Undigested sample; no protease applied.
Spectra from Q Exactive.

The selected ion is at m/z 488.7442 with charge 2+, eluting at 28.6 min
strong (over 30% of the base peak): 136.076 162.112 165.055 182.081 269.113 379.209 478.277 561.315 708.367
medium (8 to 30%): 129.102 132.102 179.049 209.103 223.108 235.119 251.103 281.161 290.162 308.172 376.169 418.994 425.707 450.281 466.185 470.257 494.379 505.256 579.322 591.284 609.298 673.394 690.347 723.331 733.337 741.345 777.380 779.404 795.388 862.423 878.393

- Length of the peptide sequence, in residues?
  It contains 9 residues.

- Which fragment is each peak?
  - 182.081: y1
- 269.113: y2
- 209.103: b2
- 308.172: b3
- 379.209: b4
- 478.277: b5
- 579.322: b6
- 290.162: b6++
- 708.367: b7
- 251.103: y2-H2O
- 561.315: b6-H2O
- 281.161: b6-H2O++
- 450.281: a5
- 136.076: Imm-Y

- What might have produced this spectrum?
  HAVAVTESY
How sure: 0.99

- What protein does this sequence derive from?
  Kelch-like protein 11 (KLHL11, Q9NVR0), residues 400 to 408.

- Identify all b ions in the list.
  b2, b3, b4, b5, b6 and b7.